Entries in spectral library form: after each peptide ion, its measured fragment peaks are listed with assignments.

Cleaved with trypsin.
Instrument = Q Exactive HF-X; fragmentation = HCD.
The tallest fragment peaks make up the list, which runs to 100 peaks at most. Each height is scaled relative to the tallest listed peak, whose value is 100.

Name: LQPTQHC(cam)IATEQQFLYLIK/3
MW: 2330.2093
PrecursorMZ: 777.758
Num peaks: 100
101.0729 23 immonium Q
102.0568 8 immonium E
110.0733 7 immonium H
120.0826 16 immonium F
129.1043 23 y1-H2O
130.0885 12 y1-NH3
131.1200 86
133.0450 8 immonium C(cam)
136.0777 24 immonium Y
147.1151 26 y1
157.1361 11
159.0787 10
171.1154 12
175.1213 12
185.0583 6
185.1313 8
185.1676 8
186.0901 9
197.1311 8
199.1105 6
199.1831 8
201.1261 5
208.0999 15
213.1631 7
214.1585 9 a2
216.7283 9
225.1270 44 b2-NH3
227.1791 6
230.0809 28
242.1535 100 b2
249.0951 8
260.2010 19 y2
274.1065 7
277.1586 7
300.9232 10
301.1183 37
309.1608 7 QPT-H2O internal
327.1725 6 QPT internal
338.1866 6
348.1557 7
369.1818 12
373.2856 19 y3
436.2380 8
441.1800 8
457.2831 25
459.1937 12
464.2328 8 PTQH internal
536.3535 22 y4
557.3362 7
560.7722 6
596.3049 9
606.2598 8
619.3140 7
624.2618 17 PTQHC(cam) internal
647.8051 10
649.4370 11 y5
688.3940 7
704.3674 6
705.3377 7
721.3431 15
737.3522 21 PTQHC(cam)I internal
759.3821 9
760.3735 11
765.4329 22
768.8820 7
769.3746 9
796.5124 19 y6
808.3845 17
852.4697 77
859.4113 7
882.4733 6 y14²⁺
909.4352 7
924.5698 12 y7
935.9641 7
946.5203 6
947.3412 6
951.5433 41
978.4963 9 b8
1002.5162 8
1017.0426 9
1017.5238 17
1035.5409 9
1036.5570 15 y17-H2O²⁺
1038.4880 9
1040.4581 6
1045.5535 73 y17²⁺
1052.6289 11 y8
1066.5886 6
1098.6105 42
1099.5684 6
1181.6664 7 y9
1191.5863 8
1194.5790 9
1245.5880 6
1282.7155 10 y10
1283.6949 9
1353.7498 14 y11
1405.6244 6
1466.8376 6 y12
1626.8928 5 y13
ID confidence: 99%

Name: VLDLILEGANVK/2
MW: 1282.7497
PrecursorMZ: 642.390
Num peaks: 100
104.0547 34
120.0828 25
129.1043 28 y1-H2O
130.0884 9 y1-NH3
136.0777 43
147.1149 20 y1
162.0938 4
173.1312 3
183.1517 15
185.1313 3
185.1676 20 a2
186.0900 7
191.1211 3
201.1269 4
207.1159 100
211.1470 13
213.0902 6
213.1631 10 b2
218.1535 3
227.1792 4
229.1228 3
233.0955 9
235.1111 40
243.1126 5
244.1694 8
246.1851 12 y2
251.1063 26
270.1855 3
276.1769 7
279.1015 67
300.9271 8
306.1488 7
314.1515 6
316.1332 4
319.2047 9
324.2321 8
328.1915 24 b3
333.1617 3
342.2106 7
343.1984 4 y3-NH3
358.1672 3
359.2693 11
371.2508 3
375.1720 4
382.2147 3
389.2613 4
392.1432 3
410.1449 3
413.2841 5 a4
418.2718 7
432.2668 4
436.7740 13
437.2758 22
441.2767 12 b4
455.2773 10
471.2520 3
472.3583 4
488.2885 9 y5
502.7963 6
506.1965 3
507.2013 3
549.3155 10
554.3484 7
577.2331 3
584.3159 4
588.3536 3
601.4006 5
607.3214 3
609.3422 3
617.3362 10 y6
619.2828 3
624.3066 3
633.3298 4
656.3995 3
662.4018 14
663.4045 17
690.3184 4
716.4294 12
730.4210 25 y7
744.4493 9
746.9003 10
775.4860 7
776.4903 11
803.4270 4
811.4448 3
843.5076 12 y8
852.4008 3
857.5298 9
863.5027 11
872.5394 26
873.5425 49
956.5845 3 y9
977.5470 11
981.5536 3
1004.5833 8
1031.5603 3
1048.5792 19
1071.6191 14 y10
1119.6205 6
1167.6196 3
ID confidence: 99%

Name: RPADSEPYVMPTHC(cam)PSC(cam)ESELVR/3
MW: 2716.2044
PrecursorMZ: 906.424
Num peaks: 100
100.7099 19
100.7183 4
100.7470 23
100.7554 7
100.7841 11
100.7922 3
100.8218 4
104.0542 10 immonium M
110.0733 24 immonium H
119.6097 4
129.1037 4
136.0632 5
157.1102 9 y1-H2O
171.1153 4
175.1220 15 y1
178.0554 6
210.0283 19
217.0159 8
243.1361 10 EL internal
298.0992 9 HC(cam) internal
300.9509 9
336.1697 4 PTH internal
347.1264 15
377.1842 8 b7²⁺
387.2773 7 y3
418.4629 4
418.5175 4
440.2326 25 b4
458.7152 7 b8²⁺
468.2062 3
496.2026 8 PTHC(cam) internal
508.2567 14 b9²⁺
538.7629 4 y9²⁺
573.7725 4 b10²⁺
603.3479 5 y5
618.7822 13 y10²⁺
619.2757 6
631.8033 6
656.3164 14 b6
657.3077 4
687.3102 28 y11²⁺
718.3457 5
727.3526 14
732.3497 8 b13-H2O²⁺
734.3602 4
741.3580 22 b13²⁺
742.3495 4
749.8667 9
775.8630 4
786.3611 54 y13²⁺
798.8685 3
807.3752 25
810.4297 4
812.8611 5 b14-NH3²⁺
821.3716 53 b14²⁺
851.8818 12 y14²⁺
852.8734 6
878.0648 4
886.7299 6
888.4189 4
892.0700 5
892.4159 9 y7
896.4261 3
897.4146 4
898.4122 5 b8-H2O
900.4297 26 p-H2O³⁺
900.7515 45 p-NH3³⁺
916.4288 18 b8
934.4886 7
949.5217 4
965.4907 9
979.4540 4 y8
987.5027 5 a9
1015.4988 33 b9
1031.4634 9 y17²⁺
1057.9359 4 b18²⁺
1058.4497 7
1076.5197 100 y9
1080.5204 4
1118.5427 7 a10
1139.5044 14 y19²⁺
1146.5426 50 b10
1157.5122 4
1166.0012 5 b20²⁺
1166.4823 7
1187.5125 3
1215.5797 5
1216.5778 8
1223.0382 4
1236.5477 36 y10
1238.5490 8
1272.0718 4 b22²⁺
1272.5546 5 y22-NH3²⁺
1281.0808 5 y22²⁺
1281.5614 7
1326.6393 5 b12-H2O
1344.6279 16 b12
1373.6010 5 y11
1474.6381 5 y12
1571.7191 18 y13
ID confidence: 99%

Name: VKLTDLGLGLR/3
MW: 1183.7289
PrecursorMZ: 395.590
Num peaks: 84
112.0888 1 immonium R-NH3
115.0880 1
120.0823 1
129.1043 21
133.0629 2
143.1200 22 LG-CO internal
158.0947 6 y1-NH3
171.1154 8 LG internal
173.1318 3
175.1216 21 y1
183.1518 1
187.1467 3 LT-CO internal
197.1306 1 LT-H2O internal
197.1675 1
201.1260 4 DL-CO internal
214.1213 1
215.1419 2 LT internal
217.0849 1 TD internal
228.1381 2 GLG internal
228.1743 7 b2
229.1212 1 DL internal
229.6618 5 y4²⁺
242.1909 1 KL internal
252.1736 1
270.1902 3
271.1811 3 y2-NH3
279.1725 3 b5²⁺
279.2112 3
285.1973 2
288.2070 6 y2
299.2123 1
300.9171 2
300.9606 1
304.1993 1
310.1919 6
312.1586 3 LTD-H2O internal
312.7112 1
313.1990 3
321.7173 4
323.2492 2 b3-H2O
327.2088 3
328.2022 6 y3-NH3
330.1708 6 LTD internal
341.2626 2 b3
345.2294 100 y3
348.0351 1
371.2347 2
385.2148 1
387.1933 1 TDLG internal
398.2834 2
439.2983 1
440.2506 2
441.2882 1 y4-NH3
442.3052 1 b4
443.2522 1
458.3193 26 y4
468.2503 2
480.2991 1
486.2619 5
498.3121 3 y5-NH3
499.3240 1
500.2763 2
510.3719 1
515.3379 64 y5
539.3264 3 b5-H2O
543.2769 1
543.3661 2
557.3374 25 b5
571.3557 2
588.3797 1
589.3845 2
596.3503 2
599.3469 1
610.3610 2
614.3591 6
628.4252 4 y6
638.3628 2
656.3699 3
670.4222 1 b6
699.4507 1 a7
709.4339 4 b7-H2O
727.4456 12 b7
743.4492 2 y7
844.4984 2 y8
ID confidence: 98%